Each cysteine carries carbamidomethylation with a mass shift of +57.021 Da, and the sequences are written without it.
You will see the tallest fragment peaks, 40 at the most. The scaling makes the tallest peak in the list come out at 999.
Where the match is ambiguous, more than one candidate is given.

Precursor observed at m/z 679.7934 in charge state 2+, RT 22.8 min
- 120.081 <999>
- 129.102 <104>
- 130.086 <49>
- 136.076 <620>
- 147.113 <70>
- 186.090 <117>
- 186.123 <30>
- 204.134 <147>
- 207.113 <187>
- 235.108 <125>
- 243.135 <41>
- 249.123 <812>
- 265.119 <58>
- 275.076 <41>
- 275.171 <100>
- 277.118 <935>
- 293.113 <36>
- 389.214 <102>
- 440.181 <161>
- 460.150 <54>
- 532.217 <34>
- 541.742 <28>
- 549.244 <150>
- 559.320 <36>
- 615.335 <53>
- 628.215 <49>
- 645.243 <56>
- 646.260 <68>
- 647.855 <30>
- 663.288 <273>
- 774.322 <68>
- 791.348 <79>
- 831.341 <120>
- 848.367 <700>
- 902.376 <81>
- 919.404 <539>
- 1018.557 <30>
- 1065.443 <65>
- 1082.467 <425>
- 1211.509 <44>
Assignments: 147.113 (y1 +K), 204.134 (y2 +G), 275.171 (y3 +A), 389.214 (y4 +N), 549.244 (y5 +C), 663.288 (y6 +N), 791.348 (y7 +Q), 848.367 (y8 +G), 919.404 (y9 +A), 1082.467 (y10 +Y), 541.742 (y10^2), 1211.509 (y11 +E), 277.118 (b2 +FE), 440.181 (b3 +Y), 129.102 (y1-H2O), 130.086 (y1-NH3), 186.123 (y2-H2O), 532.217 (y5-NH3), 646.260 (y6-NH3), 774.322 (y7-NH3), 831.341 (y8-NH3), 902.376 (y9-NH3), 1065.443 (y10-NH3), 249.123 (a2), 207.113 (int. YA-CO), 235.108 (int. YA), 265.119 (int. EY-CO), 293.113 (int. EY), 120.081 (imm(F)), 136.076 (imm(Y))
ID: FEYAGQNCNAGK - confident
Mods: only the fixed ones | Calculated mass: 1357.5721 Da | Precursor error: +0.1 ppm | Explained intensity: 93% | Order not shown by the fragments: none

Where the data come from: The sample: organism: Metallosphaera javensis; material: whole cells; treatment: none (host monoculture). Digestion enzyme: trypsin. Instrument: Orbitrap Exploris 480, HCD.